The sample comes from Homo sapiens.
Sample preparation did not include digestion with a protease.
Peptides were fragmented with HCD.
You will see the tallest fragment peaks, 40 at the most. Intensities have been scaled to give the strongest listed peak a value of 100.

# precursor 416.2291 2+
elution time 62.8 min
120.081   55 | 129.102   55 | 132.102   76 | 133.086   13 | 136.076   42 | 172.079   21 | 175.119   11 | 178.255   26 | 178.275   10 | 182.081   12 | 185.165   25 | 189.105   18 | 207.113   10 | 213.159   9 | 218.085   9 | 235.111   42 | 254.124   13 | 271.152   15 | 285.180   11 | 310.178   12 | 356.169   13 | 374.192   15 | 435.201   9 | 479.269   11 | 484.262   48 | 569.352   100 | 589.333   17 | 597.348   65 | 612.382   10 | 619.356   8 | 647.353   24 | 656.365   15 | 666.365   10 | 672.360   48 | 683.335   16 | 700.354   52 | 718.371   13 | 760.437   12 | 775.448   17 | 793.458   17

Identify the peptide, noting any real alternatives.
1. NRVGGLCL, 99%

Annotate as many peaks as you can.
132.102 = y1, 235.111 = y2, 271.152 = b2, 484.262 = b5, 597.348 = b6, 700.354 = b7, 254.124 = b2-NH3, 683.335 = b7-NH3, 569.352 = a6, 672.360 = a7